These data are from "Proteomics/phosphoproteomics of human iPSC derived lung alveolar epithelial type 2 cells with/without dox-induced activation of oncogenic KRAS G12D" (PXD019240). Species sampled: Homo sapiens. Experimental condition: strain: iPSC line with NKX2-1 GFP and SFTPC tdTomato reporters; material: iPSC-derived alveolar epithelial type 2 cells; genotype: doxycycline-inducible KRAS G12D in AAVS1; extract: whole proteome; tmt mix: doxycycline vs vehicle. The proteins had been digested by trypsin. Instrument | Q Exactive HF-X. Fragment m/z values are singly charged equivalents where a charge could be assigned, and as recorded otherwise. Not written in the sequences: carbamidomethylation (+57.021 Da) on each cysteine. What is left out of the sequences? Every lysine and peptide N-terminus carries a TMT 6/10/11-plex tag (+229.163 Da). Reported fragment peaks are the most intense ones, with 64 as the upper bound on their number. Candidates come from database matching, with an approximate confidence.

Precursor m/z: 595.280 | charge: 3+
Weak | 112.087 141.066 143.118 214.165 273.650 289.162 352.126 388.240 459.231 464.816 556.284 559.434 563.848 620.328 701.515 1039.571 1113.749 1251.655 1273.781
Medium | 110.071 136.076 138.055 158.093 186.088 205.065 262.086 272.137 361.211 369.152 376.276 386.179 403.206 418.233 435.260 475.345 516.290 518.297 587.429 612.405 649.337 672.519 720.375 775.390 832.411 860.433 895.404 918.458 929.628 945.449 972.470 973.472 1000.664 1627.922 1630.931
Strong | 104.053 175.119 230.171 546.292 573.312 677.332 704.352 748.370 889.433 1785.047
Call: MGQMAM(+15.99)GGAMGINNR [0.99]
Mods: oxidation on M6; Calculated monoisotopic mass: 1782.8200 Da; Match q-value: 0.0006; Species: Homo sapiens; Observed mass: 1782.818 Da; Order taken from the database: none
Matched peaks:
m/z 104.053: M immonium
m/z 112.087: R-NH3 immonium
m/z 158.093: y1-NH3
m/z 175.119: y1
m/z 186.088: internal-GQ
m/z 205.065: internal-M(+15.99)G
m/z 230.171: intact tag
m/z 262.086: internal-M(+15.99)GG
m/z 272.137: y2-NH3
m/z 289.162: y2
m/z 361.211: b1
m/z 386.179: y3-NH3
m/z 403.206: y3
m/z 418.233: b2
m/z 516.290: y4
m/z 518.297: a3
m/z 546.292: b3
m/z 556.284: y5-NH3
m/z 573.312: y5
m/z 649.337: a4
m/z 677.332: b4
m/z 704.352: y6
m/z 720.375: a5
m/z 748.370: b5
m/z 775.390: y7
m/z 832.411: y8
m/z 889.433: y9
m/z 895.404: b6
m/z 945.449: b8-CH4SO
m/z 972.470: y10-CH4SO